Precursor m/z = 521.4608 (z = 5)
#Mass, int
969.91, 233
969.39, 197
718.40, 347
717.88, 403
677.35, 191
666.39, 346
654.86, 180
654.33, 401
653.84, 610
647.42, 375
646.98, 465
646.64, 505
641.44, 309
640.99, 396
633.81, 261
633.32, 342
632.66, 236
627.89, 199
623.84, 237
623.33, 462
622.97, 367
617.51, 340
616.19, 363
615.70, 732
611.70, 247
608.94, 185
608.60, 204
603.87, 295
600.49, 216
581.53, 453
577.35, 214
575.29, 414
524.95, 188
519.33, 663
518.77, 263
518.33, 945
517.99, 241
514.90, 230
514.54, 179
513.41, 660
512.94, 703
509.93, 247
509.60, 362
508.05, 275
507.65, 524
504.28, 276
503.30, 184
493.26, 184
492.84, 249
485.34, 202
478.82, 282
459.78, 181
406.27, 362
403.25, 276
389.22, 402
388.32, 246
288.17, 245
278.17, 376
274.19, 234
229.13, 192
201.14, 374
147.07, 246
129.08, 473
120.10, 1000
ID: (+43.01)-THGVHMVLNHQGRPSGDAFIQMK [85%]
Formula: C111H175N37O32S2
Monoisotopic mass: 2602.2645 Da
Error: +1.2 ppm
Share of listed intensity explained: 31%
Bonds covered: 11 of 22
Neutral mass: 2602.268 Da
Residues whose order the peaks leave open: T1-H5, M6-V7, G12-D17, F19-I20
Fragment annotation:
  120.10 immonium F
  653.84 y12 2+
  129.08 y1-H2O
  646.98 b18 3+
  623.33 b17 3+
  575.29 b5
  717.88 y13 2+
  278.17 y2
  406.27 y3
  666.39 y5
  403.25 b7 2+
  388.32 y3-H2O
  147.07 y1
  288.17 b5 2+
  517.99 prec-H2O 5+
  969.91 b18 2+
  600.49 y16 3+
  524.95 y14 3+
  459.78 b8 2+

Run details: Sampled organism(s): Homo sapiens. Digestion was done with trypsin. The spectra come from Orbitrap Fusion Lumos, and fragmentation was by HCD. Fragment tolerance: 0.5 m/z.